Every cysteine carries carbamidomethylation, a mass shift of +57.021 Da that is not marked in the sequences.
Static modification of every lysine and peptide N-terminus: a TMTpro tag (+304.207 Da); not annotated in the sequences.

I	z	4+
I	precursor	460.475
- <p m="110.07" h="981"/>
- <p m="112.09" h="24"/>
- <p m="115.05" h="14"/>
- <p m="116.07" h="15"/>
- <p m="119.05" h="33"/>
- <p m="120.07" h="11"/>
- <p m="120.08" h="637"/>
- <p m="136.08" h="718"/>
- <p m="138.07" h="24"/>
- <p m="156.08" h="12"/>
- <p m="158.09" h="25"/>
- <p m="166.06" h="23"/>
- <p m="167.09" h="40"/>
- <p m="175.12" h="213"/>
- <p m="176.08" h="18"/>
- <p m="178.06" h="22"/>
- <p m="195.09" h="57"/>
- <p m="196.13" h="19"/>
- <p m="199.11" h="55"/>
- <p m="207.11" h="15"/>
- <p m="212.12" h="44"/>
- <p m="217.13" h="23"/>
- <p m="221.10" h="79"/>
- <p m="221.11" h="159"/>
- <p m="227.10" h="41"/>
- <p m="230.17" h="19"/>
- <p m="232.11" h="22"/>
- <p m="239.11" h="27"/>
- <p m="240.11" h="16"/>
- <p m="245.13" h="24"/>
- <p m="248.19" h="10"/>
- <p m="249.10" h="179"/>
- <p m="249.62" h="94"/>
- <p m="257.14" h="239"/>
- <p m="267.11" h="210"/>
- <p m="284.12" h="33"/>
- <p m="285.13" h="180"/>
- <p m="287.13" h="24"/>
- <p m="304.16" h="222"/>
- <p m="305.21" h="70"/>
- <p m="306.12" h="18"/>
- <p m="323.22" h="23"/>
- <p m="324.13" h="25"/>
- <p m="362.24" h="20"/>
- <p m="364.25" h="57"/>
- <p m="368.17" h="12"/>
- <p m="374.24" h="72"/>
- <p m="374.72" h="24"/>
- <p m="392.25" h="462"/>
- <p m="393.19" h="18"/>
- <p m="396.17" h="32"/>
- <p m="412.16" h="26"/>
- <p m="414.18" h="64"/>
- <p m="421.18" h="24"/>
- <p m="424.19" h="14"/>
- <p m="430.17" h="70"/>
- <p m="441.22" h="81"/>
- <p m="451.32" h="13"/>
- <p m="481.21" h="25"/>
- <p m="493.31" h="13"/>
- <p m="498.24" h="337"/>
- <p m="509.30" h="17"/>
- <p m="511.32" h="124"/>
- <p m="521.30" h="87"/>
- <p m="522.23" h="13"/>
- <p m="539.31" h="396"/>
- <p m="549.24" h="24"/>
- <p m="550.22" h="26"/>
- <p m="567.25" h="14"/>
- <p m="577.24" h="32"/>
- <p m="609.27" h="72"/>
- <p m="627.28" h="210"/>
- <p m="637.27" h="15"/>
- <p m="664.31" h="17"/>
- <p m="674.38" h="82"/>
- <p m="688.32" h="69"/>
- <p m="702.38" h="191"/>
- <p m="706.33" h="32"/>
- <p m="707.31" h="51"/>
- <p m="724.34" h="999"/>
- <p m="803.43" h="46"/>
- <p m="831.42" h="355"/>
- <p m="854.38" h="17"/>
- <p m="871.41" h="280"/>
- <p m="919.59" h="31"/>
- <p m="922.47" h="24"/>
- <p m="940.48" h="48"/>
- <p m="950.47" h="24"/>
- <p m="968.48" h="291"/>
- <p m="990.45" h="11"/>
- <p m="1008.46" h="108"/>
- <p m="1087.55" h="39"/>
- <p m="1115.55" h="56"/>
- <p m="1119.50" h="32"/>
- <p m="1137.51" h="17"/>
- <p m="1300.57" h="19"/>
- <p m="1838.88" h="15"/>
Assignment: SFYEHFPEGHER [99%]
Mods: only the fixed ones | Molecular formula: C78[13C]7H116N20[15N]2O24 | Monoisotopic mass: 1837.8708 Da | Explained intensity: 89% | Cleavages seen: 11 of 11 | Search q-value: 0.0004 | Organism: Python bivittatus | Measured neutral mass: 1837.871 Da
Labelled peaks:
110.07 imm. H
112.09 imm. R-NH3
120.08 imm. F
136.08 imm. Y
158.09 y_1-NH3
167.09 int. GH-CO
175.12 y_1
195.09 int. GH
199.11 int. PE-CO
217.13 int. FP-CO
221.11 y_3(2+)
227.10 int. PE
239.11 int. EH-CO
245.13 int. FP
249.10 int. EH-H2O
249.62 y_4(2+)
267.11 int. EH
284.12 int. PEG
285.13 y_9(4+)
287.13 y_2-NH3
304.16 y_2
305.21 cleaved tag
306.12 int. EGH-H2O
324.13 int. EGH
364.25 a_1
392.25 b_1
396.17 int. EHF-H2O
412.16 int. YEH-H2O
414.18 int. EHF
421.18 int. PEGH
424.19 y_3-NH3
430.17 int. YEH
441.22 y_3
481.21 y_4-NH3
498.24 y_4
511.32 a_2
521.30 b_2-H2O
539.31 b_2
550.22 int. PEGHE
577.24 int. FYEH
609.27 y_5-H2O
627.28 y_5
674.38 a_3
702.38 b_3
706.33 y_6-H2O
707.31 y_6-NH3
724.34 y_6
803.43 a_4
831.42 b_4
854.38 y_7-NH3
871.41 y_7
940.48 a_5
950.47 b_5-H2O
968.48 b_5
990.45 y_8-H2O
1008.46 y_8
1087.55 a_6
1115.55 b_6
1119.50 y_9-H2O
1137.51 y_9
1300.57 y_10
1838.88 precursor

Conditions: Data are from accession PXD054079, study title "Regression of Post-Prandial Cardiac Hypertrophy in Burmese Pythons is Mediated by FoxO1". Organism of origin: Python bivittatus. Experimental condition: material: heart ventricle tissue; mixed: pooled feeding timepoints (TMT multiplex). Proteolysis was carried out with trypsin. MS used: Q Exactive HF-X. The software merged each recognised isotope cluster into one peak at charge 1.